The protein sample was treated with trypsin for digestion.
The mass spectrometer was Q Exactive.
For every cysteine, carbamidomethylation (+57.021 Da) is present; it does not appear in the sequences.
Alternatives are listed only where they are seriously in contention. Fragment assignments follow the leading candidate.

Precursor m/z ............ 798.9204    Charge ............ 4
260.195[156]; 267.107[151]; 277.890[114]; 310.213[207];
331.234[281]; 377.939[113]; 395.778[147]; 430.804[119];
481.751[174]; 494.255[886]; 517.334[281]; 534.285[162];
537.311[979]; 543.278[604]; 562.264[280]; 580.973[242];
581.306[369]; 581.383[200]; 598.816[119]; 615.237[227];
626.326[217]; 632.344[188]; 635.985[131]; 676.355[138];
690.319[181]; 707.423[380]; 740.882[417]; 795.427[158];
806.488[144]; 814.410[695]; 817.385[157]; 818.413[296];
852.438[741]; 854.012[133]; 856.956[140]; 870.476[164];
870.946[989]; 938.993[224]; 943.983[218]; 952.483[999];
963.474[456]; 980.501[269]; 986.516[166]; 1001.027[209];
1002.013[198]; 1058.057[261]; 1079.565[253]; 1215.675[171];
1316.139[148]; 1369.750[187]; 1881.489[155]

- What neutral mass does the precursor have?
  Result 3191.652 Da; calc: (m/z − 1.00728) × 4.

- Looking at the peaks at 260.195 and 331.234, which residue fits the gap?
  The distance between the peaks is 71.039, which fits the residue mass of alanine (A), 71.037.

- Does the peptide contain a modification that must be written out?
  Negative.

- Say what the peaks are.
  [(260.195, "y2 +LK"), (331.234, "y3 +A"), (517.334, "y5 +SV"), (795.427, "y7 +YD"), (852.438, "y8 +G"), (980.501, "y9 +Q"), (1079.565, "y10 +V"), (856.956, "y15^2+"), (562.264, "b4"), (690.319, "b5 +Q"), (818.413, "b6 +K"), (676.355, "b11^2+"), (740.882, "b12^2+ +E"), (494.255, "b12^3+"), (814.410, "b13^2+ +F"), (543.278, "b13^3+"), (870.946, "b14^2+ +L"), (580.973, "b14^3+"), (952.483, "b15^2+ +Y"), (1001.027, "b16^2+ +P"), (963.474, "y9-NH3"), (481.751, "y9-H2O^2+"), (598.816, "b10-H2O^2+"), (943.983, "b15-NH3^2+"), (267.107, "int. HE"), (310.213, "int. PLV"), (581.306, "b14^3+ M+1")]

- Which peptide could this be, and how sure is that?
  RFEEQKPISVHEFLYPLVQGYDSVALK [99%]

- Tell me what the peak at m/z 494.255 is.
  m/z 494.255 = b12^3+; the first 12 residues (RFEEQKPISVHE), charge 3+.

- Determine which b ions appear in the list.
  b4, b5, b6, b11, b12, b13, b14, b15 and b16.

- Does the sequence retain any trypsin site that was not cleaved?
  The number of missed sites is 1: after R1.

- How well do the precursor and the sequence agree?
  Calculated m/z: 798.9237; error: -4.1 ppm.